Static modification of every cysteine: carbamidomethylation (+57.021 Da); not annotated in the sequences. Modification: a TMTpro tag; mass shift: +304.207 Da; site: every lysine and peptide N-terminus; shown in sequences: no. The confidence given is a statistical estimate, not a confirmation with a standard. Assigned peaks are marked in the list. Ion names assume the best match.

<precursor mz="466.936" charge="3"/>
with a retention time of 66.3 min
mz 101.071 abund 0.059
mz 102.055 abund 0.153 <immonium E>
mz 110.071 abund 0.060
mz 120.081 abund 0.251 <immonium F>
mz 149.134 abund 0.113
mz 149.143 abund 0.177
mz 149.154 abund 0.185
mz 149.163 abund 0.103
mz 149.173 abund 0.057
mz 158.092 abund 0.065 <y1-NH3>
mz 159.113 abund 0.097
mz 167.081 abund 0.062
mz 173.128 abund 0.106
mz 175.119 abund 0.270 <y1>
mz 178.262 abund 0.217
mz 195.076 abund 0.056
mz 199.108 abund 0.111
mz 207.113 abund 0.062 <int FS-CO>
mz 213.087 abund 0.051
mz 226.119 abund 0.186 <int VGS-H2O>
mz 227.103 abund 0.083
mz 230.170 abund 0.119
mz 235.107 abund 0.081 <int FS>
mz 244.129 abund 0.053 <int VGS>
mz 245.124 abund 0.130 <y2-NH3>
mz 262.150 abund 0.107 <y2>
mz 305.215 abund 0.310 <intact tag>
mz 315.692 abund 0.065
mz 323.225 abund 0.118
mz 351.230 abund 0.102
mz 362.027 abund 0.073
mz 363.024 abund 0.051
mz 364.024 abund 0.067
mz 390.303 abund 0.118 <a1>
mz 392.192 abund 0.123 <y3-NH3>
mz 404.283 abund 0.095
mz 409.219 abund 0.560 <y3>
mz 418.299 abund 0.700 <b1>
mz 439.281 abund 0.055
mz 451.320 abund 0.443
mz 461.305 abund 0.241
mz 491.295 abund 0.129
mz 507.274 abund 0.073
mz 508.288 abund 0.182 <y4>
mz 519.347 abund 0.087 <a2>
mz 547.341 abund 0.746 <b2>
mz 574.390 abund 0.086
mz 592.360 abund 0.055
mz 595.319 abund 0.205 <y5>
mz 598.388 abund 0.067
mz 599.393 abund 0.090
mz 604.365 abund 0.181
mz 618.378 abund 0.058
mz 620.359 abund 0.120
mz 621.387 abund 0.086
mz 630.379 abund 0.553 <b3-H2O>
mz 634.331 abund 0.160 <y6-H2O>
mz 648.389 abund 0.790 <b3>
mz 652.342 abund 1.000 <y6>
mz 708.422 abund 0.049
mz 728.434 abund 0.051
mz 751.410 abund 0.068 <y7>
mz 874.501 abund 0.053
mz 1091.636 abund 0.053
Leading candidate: LETVGSVFSR [99%]
Elemental formula: C56[13C]7H104N14[15N]2O19 | Intensity explained: 63% | Backbone bonds with an ion: 9 of 9 | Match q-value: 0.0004 | Organism: Mus musculus | Precursor neutral mass: 1397.786 Da

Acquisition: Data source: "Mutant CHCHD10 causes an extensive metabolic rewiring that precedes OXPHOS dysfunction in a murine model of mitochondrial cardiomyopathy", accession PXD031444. The sample was obtained from Mus musculus. Sample details: material: heart. Proteins were digested with trypsin. The instrument in this experiment was Orbitrap Fusion Lumos; ions were fragmented by HCD.